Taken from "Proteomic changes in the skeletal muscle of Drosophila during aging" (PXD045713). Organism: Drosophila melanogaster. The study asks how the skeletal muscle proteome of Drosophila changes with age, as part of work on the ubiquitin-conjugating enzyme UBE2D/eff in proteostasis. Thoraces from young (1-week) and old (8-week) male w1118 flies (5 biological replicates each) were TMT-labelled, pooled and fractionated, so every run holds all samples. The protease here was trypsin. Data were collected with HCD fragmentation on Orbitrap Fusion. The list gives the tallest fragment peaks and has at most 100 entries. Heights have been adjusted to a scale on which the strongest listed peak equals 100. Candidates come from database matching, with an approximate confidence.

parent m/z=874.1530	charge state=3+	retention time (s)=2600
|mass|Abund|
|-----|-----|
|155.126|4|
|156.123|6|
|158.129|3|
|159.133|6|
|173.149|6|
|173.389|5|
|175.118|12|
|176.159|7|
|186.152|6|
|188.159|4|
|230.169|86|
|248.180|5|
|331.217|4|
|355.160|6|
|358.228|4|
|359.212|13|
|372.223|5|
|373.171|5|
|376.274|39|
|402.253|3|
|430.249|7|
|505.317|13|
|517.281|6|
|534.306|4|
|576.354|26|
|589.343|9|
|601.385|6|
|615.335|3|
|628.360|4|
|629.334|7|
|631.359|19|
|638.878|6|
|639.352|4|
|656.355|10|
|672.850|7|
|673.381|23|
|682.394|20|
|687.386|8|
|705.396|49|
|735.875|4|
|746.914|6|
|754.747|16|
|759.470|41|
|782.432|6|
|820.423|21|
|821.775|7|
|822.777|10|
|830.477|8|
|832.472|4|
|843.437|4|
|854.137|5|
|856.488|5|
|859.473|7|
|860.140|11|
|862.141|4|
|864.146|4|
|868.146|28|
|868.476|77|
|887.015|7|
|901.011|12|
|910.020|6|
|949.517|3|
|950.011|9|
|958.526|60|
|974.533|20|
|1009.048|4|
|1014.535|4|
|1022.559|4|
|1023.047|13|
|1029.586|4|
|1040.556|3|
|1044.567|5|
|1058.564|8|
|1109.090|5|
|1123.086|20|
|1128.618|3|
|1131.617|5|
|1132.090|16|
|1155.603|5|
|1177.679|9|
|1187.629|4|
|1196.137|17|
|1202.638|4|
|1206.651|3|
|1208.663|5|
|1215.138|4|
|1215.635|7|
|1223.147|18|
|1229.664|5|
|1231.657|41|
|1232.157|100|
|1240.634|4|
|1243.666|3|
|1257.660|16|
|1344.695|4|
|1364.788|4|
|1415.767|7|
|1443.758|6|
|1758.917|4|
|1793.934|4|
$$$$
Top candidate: [+229.1629]-EASRPTSVAESVK[+229.1629]DEAEK[+229.1629] (99%)
Calculated mass: 2619.4324 Da | Intensity explained: 53% | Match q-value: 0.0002 | Neutral mass: 2619.437 Da | Order not fixed by the main ion series: P5-V8
Fragment ions: cleaved tag (230.17), a1 (331.22), b1 (359.21), y1 (376.27), a2 (402.25), b2 (430.25), y2 (505.32), b3 (517.28), y3 (576.35), y6^2 (589.34), b10^2 (629.33), y7^2 (638.88), b4-NH3 (656.36), b11^2 (672.85), b4 (673.38), y8^2 (682.39), y4-H2O (687.39), y4 (705.40), y9^2 (746.91), y17^3 (754.75), y10^2 (782.43), y5 (820.42), parent-H2O^3 (868.15), parent-NH3^3 (868.48), b13^2 (901.01), b14-H2O^2 (949.52), b14-NH3^2 (950.01), y14^2 (974.53), b15-NH3^2 (1014.54), b15^2 (1023.05), b8-NH3 (1040.56), b16^2 (1058.56), b17^2 (1123.09), b9 (1128.62), y17^2 (1131.62), y6 (1177.68), a10 (1229.66), b10-NH3 (1240.63), b10 (1257.66), b11 (1344.70), a12 (1415.77), b12 (1443.76)